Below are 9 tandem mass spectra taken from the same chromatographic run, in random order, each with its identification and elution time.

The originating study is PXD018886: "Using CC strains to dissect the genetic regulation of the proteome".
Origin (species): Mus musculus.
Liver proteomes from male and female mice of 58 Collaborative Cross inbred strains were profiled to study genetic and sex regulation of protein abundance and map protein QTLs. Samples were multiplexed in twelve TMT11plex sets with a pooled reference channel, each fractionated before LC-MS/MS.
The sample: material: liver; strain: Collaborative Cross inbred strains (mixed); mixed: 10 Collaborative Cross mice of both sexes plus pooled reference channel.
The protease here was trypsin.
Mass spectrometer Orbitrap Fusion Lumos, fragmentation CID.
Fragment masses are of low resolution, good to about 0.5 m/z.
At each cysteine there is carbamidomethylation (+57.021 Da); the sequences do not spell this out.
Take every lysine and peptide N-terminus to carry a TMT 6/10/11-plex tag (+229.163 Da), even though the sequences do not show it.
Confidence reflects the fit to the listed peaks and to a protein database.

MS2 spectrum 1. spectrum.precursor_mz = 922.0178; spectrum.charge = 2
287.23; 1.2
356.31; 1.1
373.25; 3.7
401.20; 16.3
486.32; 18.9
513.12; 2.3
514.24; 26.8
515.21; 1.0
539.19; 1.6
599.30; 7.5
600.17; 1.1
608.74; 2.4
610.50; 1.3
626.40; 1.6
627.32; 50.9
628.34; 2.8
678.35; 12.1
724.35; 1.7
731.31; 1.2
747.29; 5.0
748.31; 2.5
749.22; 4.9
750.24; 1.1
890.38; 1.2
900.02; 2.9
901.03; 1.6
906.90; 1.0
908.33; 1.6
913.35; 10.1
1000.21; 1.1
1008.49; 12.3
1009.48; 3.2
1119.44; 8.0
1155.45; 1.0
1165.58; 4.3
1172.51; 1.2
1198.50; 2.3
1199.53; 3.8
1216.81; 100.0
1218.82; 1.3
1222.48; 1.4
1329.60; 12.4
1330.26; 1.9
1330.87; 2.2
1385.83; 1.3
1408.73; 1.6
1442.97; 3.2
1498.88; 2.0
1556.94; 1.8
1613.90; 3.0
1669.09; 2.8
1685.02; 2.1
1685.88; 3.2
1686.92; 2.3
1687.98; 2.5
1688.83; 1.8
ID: GNILPPNTEGYIGIR
Confidence: 99%
What each peak is: 678.35 is y6 | 1119.44 is y10 | 1216.81 is y11 | 608.74 is y11 2+ | 1329.60 is y12 | 1442.97 is y13 | 401.20 is b2 | 514.24 is b3 | 627.32 is b4 | 1165.58 is b9 | 1498.88 is b12 | 1669.09 is b14 | 1198.50 is y11-H2O | 1199.53 is y11-NH3 | 373.25 is a2 | 486.32 is a3 | 599.30 is a4 | 1008.49 is a8 | 515.21 is b3 M+1 | 628.34 is b4 M+1
Retention time: 53.7 min

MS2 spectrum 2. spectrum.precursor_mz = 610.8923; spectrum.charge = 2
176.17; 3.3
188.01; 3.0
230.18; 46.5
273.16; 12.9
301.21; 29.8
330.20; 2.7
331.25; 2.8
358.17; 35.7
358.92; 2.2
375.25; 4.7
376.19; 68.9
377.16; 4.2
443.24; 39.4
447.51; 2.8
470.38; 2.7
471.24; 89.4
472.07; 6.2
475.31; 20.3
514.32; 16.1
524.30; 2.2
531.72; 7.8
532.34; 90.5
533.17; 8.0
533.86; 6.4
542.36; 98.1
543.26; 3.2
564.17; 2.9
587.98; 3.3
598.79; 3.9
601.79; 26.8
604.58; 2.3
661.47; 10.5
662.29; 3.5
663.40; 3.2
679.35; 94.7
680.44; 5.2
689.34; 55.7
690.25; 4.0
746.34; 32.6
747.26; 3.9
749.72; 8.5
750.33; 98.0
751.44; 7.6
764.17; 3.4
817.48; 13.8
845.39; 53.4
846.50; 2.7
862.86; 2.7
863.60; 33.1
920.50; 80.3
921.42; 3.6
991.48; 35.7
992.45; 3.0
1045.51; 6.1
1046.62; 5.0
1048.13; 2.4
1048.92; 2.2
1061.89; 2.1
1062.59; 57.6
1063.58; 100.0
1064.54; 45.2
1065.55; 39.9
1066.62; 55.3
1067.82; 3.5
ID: AGLAFGVK
Confidence: 99%
What each peak is: 376.19 is y1 | 475.31 is y2 | 532.34 is y3 | 679.35 is y4 | 750.33 is y5 | 863.60 is y6 | 920.50 is y7 | 301.21 is b1 | 358.17 is b2 | 471.24 is b3 | 542.36 is b4 | 689.34 is b5 | 746.34 is b6 | 845.39 is b7 | 524.30 is b4-H2O | 273.16 is a1 | 330.20 is a2 | 443.24 is a3 | 817.48 is a7 | 514.32 is y3-H2O or a4 | 601.79 is prec-H2O 2+ | 377.16 is y1 M+1 | 472.07 is b3 M+1 | 533.17 is y3 M+1 | 543.26 is b4 M+1 | 680.44 is y4 M+1 | 690.25 is b5 M+1 | 747.26 is b6 M+1 | 751.44 is y5 M+1 | 921.42 is y7 M+1
Retention time: 27.3 min

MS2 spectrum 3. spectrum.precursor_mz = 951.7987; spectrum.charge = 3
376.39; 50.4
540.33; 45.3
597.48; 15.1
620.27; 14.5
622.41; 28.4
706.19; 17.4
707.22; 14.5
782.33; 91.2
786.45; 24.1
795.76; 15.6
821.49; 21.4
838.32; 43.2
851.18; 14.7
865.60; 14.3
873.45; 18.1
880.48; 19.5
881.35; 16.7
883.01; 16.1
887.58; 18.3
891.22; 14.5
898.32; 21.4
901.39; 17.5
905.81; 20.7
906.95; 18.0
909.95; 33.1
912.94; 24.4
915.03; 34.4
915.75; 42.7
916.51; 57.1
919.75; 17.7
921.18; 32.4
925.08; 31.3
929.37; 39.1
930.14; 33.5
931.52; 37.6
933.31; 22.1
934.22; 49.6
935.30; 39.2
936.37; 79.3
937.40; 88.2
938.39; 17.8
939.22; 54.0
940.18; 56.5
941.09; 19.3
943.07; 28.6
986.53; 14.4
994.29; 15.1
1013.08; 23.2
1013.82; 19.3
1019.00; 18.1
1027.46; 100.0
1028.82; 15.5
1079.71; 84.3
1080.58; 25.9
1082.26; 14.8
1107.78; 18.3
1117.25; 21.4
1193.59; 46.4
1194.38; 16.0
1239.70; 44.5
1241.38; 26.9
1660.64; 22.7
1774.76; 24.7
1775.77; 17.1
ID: NYLSMVGSCCTSANPTVCFVK
Confidence: 99%
What each peak is: 376.39 is y1 | 622.41 is y3 | 782.33 is y4 | 1079.71 is y7 | 540.33 is y7 2+ | 1193.59 is y8 | 597.48 is y8 2+ | 620.27 is b3 | 838.32 is b5 | 937.40 is b6 | 994.29 is b7 | 1241.38 is b9 | 795.76 is b12 2+ | 1660.64 is b13 | 1774.76 is b14 | 936.37 is b15 2+ | 1239.70 is b20 2+ | 786.45 is b12-H2O 2+ | 1027.46 is b17-H2O 2+ | 938.39 is b6 M+1 | 1080.58 is y7 M+1 | 1775.77 is b14 M+1
Retention time: 77.9 min

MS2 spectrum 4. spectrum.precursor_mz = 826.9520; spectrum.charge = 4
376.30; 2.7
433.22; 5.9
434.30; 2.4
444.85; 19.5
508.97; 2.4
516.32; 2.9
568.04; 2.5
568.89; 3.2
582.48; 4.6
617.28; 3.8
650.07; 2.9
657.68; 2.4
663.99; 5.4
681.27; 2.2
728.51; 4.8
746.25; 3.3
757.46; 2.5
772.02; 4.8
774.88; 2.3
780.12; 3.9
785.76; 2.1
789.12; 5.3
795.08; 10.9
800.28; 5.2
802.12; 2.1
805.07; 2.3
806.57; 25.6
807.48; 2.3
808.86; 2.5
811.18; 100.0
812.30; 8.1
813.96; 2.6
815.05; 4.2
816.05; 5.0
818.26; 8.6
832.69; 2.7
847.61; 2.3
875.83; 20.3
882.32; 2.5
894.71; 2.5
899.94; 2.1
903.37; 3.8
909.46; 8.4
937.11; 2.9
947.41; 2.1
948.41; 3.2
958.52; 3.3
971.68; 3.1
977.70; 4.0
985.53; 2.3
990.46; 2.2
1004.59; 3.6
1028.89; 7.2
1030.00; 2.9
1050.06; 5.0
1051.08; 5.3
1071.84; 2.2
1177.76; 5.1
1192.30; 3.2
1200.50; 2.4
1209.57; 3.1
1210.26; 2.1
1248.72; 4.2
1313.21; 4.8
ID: KWDQFYSETLGRPTTLIETM(+15.99)GK
Confidence: 99%
What each peak is: 376.30 is y1 | 433.22 is y2 | 681.27 is y4 | 806.57 is y19 3+ | 444.85 is b3 2+ | 985.53 is b12 2+ | 795.08 is b16 3+ | 875.83 is b18 3+ | 909.46 is b19 3+
Retention time: 78.0 min

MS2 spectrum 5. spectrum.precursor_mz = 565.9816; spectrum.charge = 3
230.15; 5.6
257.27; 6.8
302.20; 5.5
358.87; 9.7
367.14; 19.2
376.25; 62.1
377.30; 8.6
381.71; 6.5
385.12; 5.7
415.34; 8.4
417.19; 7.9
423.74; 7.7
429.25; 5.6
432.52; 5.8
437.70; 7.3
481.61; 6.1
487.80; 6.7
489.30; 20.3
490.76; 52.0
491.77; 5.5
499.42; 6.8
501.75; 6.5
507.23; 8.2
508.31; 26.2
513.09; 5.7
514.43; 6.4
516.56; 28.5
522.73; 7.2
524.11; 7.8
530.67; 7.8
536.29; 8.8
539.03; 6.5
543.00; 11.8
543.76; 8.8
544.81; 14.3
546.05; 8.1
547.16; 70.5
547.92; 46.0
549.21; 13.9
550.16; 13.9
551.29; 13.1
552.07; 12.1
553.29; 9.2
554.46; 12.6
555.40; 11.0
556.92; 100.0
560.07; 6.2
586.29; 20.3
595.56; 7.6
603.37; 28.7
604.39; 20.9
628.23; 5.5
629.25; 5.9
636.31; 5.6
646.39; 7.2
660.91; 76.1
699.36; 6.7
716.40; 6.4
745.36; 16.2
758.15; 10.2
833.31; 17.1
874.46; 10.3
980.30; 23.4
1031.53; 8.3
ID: GCWEAFLNLK
Confidence: 90%
What each peak is: 376.25 is y1 | 489.30 is y2 | 603.37 is y3 | 302.20 is y3 2+ | 716.40 is y4 | 358.87 is y4 2+ | 833.31 is b5 | 417.19 is b5 2+ | 980.30 is b6 | 490.76 is b6 2+ | 547.16 is b7 2+ | 660.91 is b9 2+ | 586.29 is y3-NH3 | 429.25 is b2-H2O | 377.30 is y1 M+1
Retention time: 91.4 min

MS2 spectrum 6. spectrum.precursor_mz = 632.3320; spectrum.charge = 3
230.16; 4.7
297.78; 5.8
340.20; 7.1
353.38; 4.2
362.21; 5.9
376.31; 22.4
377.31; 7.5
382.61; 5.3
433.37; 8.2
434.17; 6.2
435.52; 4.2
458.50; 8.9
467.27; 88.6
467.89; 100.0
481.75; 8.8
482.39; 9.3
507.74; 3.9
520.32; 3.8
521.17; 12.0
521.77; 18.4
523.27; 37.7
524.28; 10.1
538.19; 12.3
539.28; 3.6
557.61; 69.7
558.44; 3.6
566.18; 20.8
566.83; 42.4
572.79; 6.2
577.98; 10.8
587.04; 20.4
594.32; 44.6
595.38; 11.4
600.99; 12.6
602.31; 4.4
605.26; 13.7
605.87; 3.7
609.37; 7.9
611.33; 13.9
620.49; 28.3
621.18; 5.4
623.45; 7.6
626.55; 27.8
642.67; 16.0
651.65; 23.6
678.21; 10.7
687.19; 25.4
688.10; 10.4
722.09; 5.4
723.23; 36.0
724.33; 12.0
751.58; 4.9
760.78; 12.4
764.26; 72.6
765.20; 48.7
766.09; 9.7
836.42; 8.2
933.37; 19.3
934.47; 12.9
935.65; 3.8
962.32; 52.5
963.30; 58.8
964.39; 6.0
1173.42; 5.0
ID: CGPGYPTPLEAM(+15.99)K
Confidence: 99%
What each peak is: 376.31 is y1 | 523.27 is y2 | 594.32 is y3 | 297.78 is y3 2+ | 723.23 is y4 | 836.42 is y5 | 933.37 is y6 | 467.27 is y6 2+ | 566.18 is y8 2+ | 764.26 is b5 | 962.32 is b7 | 481.75 is b7 2+ | 587.04 is b9 2+ | 651.65 is b10 2+ | 687.19 is b11 2+ | 760.78 is b12 2+ | 521.17 is b8-H2O 2+ | 577.98 is b9-H2O 2+ | 626.55 is prec-H2O 3+ | 377.31 is y1 M+1 | 524.28 is y2 M+1 | 595.38 is y3 M+1 | 724.33 is y4 M+1 | 934.47 is y6 M+1
Retention time: 14.8 min

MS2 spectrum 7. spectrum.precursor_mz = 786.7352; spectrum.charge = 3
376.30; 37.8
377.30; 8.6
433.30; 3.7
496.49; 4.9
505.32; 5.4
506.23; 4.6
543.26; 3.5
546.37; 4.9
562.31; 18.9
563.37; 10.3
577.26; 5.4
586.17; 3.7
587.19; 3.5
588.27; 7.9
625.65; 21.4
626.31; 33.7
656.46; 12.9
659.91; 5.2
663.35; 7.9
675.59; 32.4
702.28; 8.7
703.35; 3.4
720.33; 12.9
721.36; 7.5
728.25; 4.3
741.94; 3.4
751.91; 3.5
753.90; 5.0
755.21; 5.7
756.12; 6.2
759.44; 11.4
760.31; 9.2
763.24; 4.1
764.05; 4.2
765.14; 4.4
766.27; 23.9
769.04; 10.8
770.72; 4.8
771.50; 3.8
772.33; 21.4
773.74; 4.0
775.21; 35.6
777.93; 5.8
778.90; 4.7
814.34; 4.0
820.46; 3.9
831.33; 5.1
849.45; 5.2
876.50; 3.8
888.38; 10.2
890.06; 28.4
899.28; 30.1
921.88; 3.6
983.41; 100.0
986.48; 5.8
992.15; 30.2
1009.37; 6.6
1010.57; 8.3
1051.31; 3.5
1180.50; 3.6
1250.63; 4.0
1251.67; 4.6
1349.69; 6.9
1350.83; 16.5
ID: SLM(+15.99)PDVYQAVCEGTWK
Confidence: 99%
What each peak is: 376.30 is y1 | 562.31 is y2 | 663.35 is y3 | 720.33 is y4 | 849.45 is y5 | 1009.37 is y6 | 505.32 is y6 2+ | 577.26 is b3 | 888.38 is b6 | 1250.63 is b9 | 626.31 is b9 2+ | 1349.69 is b10 | 675.59 is b10 2+ | 899.28 is b14 2+ | 992.15 is b15 2+ | 702.28 is y4-H2O | 831.33 is y5-H2O | 772.33 is b5-NH3 | 890.06 is b14-H2O 2+ | 983.41 is b15-H2O 2+ | 377.30 is y1 M+1 | 721.36 is y4 M+1
Retention time: 65.2 min

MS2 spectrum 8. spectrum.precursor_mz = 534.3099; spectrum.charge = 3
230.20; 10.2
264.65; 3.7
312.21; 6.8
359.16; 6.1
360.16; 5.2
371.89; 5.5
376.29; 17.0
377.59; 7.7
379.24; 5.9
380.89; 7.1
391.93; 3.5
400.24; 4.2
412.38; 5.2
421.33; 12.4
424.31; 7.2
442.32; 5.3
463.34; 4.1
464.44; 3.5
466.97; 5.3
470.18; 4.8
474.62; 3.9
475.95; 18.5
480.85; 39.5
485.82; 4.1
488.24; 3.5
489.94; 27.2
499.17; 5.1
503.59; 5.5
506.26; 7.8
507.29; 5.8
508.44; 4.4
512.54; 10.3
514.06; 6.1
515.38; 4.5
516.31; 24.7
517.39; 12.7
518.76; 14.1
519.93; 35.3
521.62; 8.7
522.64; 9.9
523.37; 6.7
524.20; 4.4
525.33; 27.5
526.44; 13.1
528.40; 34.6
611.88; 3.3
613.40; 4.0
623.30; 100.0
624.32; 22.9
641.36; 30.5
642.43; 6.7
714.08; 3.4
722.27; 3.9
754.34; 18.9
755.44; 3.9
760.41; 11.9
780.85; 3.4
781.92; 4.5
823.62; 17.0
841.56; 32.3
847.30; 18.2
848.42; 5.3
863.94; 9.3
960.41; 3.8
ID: AVQIISHPFFGR
Confidence: 99%
What each peak is: 379.24 is y3 | 623.30 is y5 | 760.41 is y6 | 380.89 is y6 2+ | 847.30 is y7 | 424.31 is y7 2+ | 960.41 is y8 | 480.85 is y8 2+ | 400.24 is b2 | 641.36 is b4 | 754.34 is b5 | 841.56 is b6 | 421.33 is b6 2+ | 489.94 is b7 2+ | 611.88 is b9 2+ | 714.08 is b11 2+ | 823.62 is b6-H2O | 624.32 is y5 M+1 | 642.43 is b4 M+1 | 755.44 is b5 M+1 | 848.42 is y7 M+1
Retention time: 45.8 min

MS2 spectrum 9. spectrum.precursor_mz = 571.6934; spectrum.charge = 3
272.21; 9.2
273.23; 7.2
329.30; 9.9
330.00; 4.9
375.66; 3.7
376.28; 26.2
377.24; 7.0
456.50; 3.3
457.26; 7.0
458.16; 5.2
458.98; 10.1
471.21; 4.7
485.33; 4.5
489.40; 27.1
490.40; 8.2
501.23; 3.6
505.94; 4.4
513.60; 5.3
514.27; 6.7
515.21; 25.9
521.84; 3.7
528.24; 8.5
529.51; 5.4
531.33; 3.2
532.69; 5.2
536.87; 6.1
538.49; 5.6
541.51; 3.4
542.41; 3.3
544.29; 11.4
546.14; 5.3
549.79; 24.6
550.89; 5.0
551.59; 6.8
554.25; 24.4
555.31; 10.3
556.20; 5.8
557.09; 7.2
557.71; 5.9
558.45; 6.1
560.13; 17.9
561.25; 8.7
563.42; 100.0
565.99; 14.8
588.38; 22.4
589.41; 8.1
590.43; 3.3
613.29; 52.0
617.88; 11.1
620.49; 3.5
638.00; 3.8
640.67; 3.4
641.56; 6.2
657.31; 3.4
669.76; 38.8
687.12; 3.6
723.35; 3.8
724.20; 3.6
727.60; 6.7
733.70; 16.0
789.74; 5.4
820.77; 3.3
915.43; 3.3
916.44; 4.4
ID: DVGNALLNVVLK
Confidence: 99%
What each peak is: 376.28 is y1 | 489.40 is y2 | 588.38 is y3 | 549.79 is y8 2+ | 501.23 is b3 | 563.42 is b9 2+ | 613.29 is b10 2+ | 669.76 is b11 2+ | 554.25 is b9-H2O 2+ | 565.99 is prec-H2O 3+ | 377.24 is y1 M+1 | 490.40 is y2 M+1 | 589.41 is y3 M+1
Retention time: 101.9 min